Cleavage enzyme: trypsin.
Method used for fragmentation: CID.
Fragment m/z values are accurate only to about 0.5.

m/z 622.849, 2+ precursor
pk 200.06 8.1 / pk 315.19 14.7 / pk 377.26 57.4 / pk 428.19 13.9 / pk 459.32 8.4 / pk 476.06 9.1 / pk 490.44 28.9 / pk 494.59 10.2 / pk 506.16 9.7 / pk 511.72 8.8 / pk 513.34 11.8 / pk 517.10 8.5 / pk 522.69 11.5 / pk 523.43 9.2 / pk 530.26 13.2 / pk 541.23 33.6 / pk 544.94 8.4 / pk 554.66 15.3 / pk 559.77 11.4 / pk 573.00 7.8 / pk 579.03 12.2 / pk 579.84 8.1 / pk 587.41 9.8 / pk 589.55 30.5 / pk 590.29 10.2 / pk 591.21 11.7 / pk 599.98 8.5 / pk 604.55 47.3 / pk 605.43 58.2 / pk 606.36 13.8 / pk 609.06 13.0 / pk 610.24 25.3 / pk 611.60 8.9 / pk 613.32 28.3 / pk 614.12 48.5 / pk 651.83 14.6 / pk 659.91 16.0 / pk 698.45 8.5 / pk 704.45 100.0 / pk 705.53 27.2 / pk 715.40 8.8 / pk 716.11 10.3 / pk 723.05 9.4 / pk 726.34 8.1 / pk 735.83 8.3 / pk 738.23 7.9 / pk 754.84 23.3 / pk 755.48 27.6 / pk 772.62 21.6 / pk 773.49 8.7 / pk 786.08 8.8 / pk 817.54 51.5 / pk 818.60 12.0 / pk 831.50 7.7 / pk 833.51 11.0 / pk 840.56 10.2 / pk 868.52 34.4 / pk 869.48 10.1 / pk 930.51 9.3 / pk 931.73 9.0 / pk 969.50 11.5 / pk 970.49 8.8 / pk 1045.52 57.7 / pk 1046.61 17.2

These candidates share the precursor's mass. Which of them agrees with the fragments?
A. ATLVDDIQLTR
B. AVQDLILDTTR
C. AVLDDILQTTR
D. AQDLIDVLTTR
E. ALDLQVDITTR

D, i.e. AQDLIDVLTTR. b and y ion matches: 3 for A, 6 for B, 4 for C, 16 for D and 9 for E.

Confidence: very high
Interpreted peaks: b2 at 200.06 | b3 at 315.19 | y3 at 377.26 | b4 at 428.19 | y4 at 490.44 | y9²⁺ or b5-H2O at 523.43 | b5 at 541.23 | y10²⁺ at 587.41 | y5 at 589.55 | precursor-H2O²⁺ at 614.12 | y6 at 704.45 | y6 iso1 at 705.53 | b7-NH3 at 738.23 | b7 at 755.48 | y7 at 817.54 | y7 iso1 at 818.60 | a8 at 840.56 | b8 at 868.52 | b8 iso1 at 869.48 | y8 at 930.51 | b9 at 969.50 | b9 iso1 at 970.49 | y9 at 1045.52 | y9 iso1 at 1046.61